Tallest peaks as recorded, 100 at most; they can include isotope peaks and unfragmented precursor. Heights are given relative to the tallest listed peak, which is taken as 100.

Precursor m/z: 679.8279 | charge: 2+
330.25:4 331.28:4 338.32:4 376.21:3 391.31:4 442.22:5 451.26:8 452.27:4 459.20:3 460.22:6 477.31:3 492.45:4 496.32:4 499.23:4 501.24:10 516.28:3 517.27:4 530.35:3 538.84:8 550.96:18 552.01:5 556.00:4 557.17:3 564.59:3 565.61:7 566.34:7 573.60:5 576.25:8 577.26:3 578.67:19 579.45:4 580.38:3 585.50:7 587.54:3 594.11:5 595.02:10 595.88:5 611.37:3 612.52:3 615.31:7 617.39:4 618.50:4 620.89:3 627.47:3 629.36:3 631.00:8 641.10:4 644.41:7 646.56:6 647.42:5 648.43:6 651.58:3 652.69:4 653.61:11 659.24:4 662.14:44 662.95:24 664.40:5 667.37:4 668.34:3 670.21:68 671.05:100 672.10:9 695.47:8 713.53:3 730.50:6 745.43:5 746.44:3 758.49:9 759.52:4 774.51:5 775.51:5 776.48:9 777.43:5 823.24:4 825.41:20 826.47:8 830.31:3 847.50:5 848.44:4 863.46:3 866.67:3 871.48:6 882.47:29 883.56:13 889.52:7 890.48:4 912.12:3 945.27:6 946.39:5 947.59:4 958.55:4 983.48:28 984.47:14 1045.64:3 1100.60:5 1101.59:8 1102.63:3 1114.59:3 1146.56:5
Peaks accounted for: {"501.24": "y3", "615.31": "y4", "825.41": "y6", "882.47": "y7", "983.48": "y8", "376.21": "b4", "459.20": "b5-18", "460.22": "b5-17", "516.28": "b6-18", "517.27": "b6-17", "671.05": "precursor-18(2+)", "826.47": "y6 isotope", "883.56": "y7 isotope", "984.47": "y8 isotope"}
Call: GNGFTGPLNYYR
Certainty: secure
Elemental formula: C62H87N17O18
Monoisotopic mass: 1357.6415 Da
Mass error: -0.2 ppm
Intensity explained: 30%
Bonds covered: 5 of 11
Measured neutral mass: 1357.641 Da
Residues whose order the peaks leave open: G1-F4, P7-L8, Y10-R12

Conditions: The sample was sourced from Magallana gigas. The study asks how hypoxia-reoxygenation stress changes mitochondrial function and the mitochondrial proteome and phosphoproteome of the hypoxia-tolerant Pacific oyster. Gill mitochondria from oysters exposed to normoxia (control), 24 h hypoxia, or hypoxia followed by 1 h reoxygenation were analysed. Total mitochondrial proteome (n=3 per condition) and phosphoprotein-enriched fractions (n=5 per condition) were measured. Recorded for this sample: material: gill mitochondria; extract: phosphoprotein-enriched mitochondrial proteins. Digestion of the proteins employed trypsin. The fragment scans are low resolution (about ±0.5 m/z).